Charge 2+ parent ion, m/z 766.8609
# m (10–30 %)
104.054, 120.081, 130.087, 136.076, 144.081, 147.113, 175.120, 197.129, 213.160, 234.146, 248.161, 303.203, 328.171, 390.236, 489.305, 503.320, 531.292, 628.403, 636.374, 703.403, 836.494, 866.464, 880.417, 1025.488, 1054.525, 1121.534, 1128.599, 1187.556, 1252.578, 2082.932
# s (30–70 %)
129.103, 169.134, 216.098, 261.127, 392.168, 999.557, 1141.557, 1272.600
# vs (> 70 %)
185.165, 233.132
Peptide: M[Oxidation]LMSGMYAELGVSK (0.99)
Chemical formula: C65H109N15O21S3; Monoisotopic mass: 1531.7085 Da; Mass error: -0.8 ppm; Protein match: Nodulin-like domain-containing protein (Tb03.26J7.120, Q580N5); Residues: 3-16; Neutral mass: 1531.707 Da
Fragment assignments:
233.132 a2
261.127 b2
1141.557 y11
392.168 b3
129.103 y1-H2O
1272.600 y12
147.113 y1
390.236 y4
234.146 y2
1054.525 y10
866.464 y8
503.320 y5
136.076 imm. Y
328.171 b3-CH4SO
197.129 b2-CH4SO
104.054 imm. M
130.087 y1-NH3
703.403 y7

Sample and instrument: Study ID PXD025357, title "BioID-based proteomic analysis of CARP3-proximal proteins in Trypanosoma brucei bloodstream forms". In terms of species, the sample is from Trypanosoma brucei. Conditions of this sample: material: cells; time: bloodstream form. Proteins were digested with trypsin. The instrument was Q Exactive. The software merged each recognised isotope cluster into one peak at charge 1.